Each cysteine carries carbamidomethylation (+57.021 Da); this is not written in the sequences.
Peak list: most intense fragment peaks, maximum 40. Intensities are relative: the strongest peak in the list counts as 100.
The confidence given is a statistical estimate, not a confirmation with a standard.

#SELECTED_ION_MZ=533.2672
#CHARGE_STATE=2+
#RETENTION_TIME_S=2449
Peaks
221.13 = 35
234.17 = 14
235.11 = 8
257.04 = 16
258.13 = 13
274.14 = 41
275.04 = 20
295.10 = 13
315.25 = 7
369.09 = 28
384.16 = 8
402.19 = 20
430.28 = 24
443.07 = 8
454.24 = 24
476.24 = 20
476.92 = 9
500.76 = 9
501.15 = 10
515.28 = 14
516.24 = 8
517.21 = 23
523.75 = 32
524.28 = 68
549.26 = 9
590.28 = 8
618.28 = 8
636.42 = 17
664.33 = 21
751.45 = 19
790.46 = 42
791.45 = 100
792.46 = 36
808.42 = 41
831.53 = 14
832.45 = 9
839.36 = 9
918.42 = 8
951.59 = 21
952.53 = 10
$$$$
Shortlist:
* SAVGSFSPGTR	almost certain, 99%
Mods: none; Molecular formula: C45H72N14O16; Monoisotopic mass: 1064.5251 Da; Error: -4.9 ppm; Cleavages seen: 7 of 10; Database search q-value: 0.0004; Source protein: LAA1-like C-terminal TPR repeats domain-containing protein (AB1Y20_022238, A0AB34JHT4)
Assignments: {"b3": 258.13, "b5-H2O": 384.16, "b5": 402.19, "y4": 430.28, "y9++": 454.24, "y5": 517.21, "precursor-H2O++": 524.28, "b6": 549.26, "b7-H2O": 618.28, "b7": 636.42, "y6": 664.33, "y7": 751.45, "b9": 790.46, "y8": 808.42}

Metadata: Sampled organism(s): Prymnesium parvum. Experimental condition: strain: 12B1; material: lyophilized cell pellet; extract: tryptic peptides (urea/SDS lysate). Proteolysis was carried out with trypsin. Data were collected with CID fragmentation on Orbitrap Fusion. Fragments were measured at unit resolution, so match them within 0.5 m/z.